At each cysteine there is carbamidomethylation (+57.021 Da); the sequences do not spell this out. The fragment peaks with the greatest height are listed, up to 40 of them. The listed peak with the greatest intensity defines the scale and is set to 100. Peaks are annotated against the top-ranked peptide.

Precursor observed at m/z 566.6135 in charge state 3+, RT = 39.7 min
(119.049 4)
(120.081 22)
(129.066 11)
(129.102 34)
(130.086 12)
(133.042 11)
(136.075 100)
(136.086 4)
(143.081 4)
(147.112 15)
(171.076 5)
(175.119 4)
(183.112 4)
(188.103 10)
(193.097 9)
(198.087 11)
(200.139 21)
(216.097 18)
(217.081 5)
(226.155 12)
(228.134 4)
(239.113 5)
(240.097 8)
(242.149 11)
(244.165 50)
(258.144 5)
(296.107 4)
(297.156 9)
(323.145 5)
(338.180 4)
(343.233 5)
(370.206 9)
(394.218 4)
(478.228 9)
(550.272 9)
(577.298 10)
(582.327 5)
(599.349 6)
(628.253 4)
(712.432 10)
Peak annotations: y(1) (147.112), y(2) (244.165), y(3) (343.233), y(5) (599.349), y(6) (712.432), b(2) (216.097), y(1)-H2O (129.102), y(1)-NH3 (130.086), y(2)-H2O (226.155), y(5)-NH3 (582.327), b(2)-H2O (198.087), b(3)-H2O (297.156), a(2) (188.103), int(QV-CO) (200.139), int(QV) (228.134), int(LQ) (242.149), int(TVG) (258.144), int(LQQ) (370.206), immonium C(cam) (133.042), immonium Y (136.075)
Sequence: NTVGYQCYLQQVPK (90%)
Modifications: only the fixed ones
Elemental formula: C75H116N20O23S
Calculated mass: 1696.8243 Da
Bonds covered: 6 of 13
Measured neutral mass: 1696.819 Da
Stretches of unproven order: N1-T2, V3-Y8

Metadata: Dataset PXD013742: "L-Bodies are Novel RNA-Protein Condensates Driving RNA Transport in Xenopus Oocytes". Species: Xenopus laevis. Formaldehyde cross-linked oocyte lysate, Sephacryl S400 size-exclusion, immunoprecipitation of void fractions, tryptic digestion, C18 Sep-Pak desalting; 90 min reversed-phase C18 gradient on Agilent 1200 HPLC with Q Exactive Plus. Sample conditions: material: oocyte lysate, cross-linked, size-exclusion void-volume fractions; time: stage II oocyte. Proteins were cut into peptides with trypsin.